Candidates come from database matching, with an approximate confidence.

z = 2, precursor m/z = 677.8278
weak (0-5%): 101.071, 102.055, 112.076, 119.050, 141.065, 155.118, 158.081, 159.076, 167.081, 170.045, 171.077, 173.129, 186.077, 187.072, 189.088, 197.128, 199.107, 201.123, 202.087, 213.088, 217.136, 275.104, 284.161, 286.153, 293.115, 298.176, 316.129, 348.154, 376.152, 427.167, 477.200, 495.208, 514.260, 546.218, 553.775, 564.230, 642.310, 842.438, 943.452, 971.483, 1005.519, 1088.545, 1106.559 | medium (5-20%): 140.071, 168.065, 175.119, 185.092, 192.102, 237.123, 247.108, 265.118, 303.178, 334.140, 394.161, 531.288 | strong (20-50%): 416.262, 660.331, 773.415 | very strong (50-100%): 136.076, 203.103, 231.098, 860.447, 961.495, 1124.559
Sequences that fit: {"TEYTSIEDLQR": "99%"}
PTMs: none
Monoisotopic mass: 1353.6412 Da
Precursor mass error: -0.1 ppm
Intensity explained: 87%
Bond coverage: 9 of 10
From protein: Chorismate synthase (aroC, P31104)
Protein positions: 174-184
Species: Bacillus subtilis
Precursor neutral mass: 1353.641 Da
Order not shown by the fragments: T1-E2
Peak annotations: 231.098 is b2, 203.103 is a2, 860.447 is y7, 961.495 is y8, 1124.559 is y9, 136.076 is immonium Y, 660.331 is y5, 416.262 is y3, 773.415 is y6, 265.118 is int YT, 531.288 is y4, 175.119 is y1, 237.123 is int YT-28, 394.161 is b3, 247.108 is int YT-18, 303.178 is y2, 173.129 is int SI-28, 376.152 is b3-18, 102.055 is immonium E, 101.071 is immonium Q, 495.208 is b4, 286.153 is y2-17, 477.200 is b4-18, 842.438 is y7-18, 213.088 is b2-18, 201.123 is int SI, 275.104 is int EY-18, 293.115 is int EY, 514.260 is y4-17, 564.230 is b5-18, 553.775 is y9-18(2+), 171.077 is int TS-18, 189.088 is int TS

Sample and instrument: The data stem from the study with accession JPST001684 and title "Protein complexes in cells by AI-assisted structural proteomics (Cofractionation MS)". The sample under study is from Bacillus subtilis subsp. subtilis str. 168. Experimental condition: strain: 168. The peptides result from digestion with trypsin. Instrument of acquisition: Q Exactive.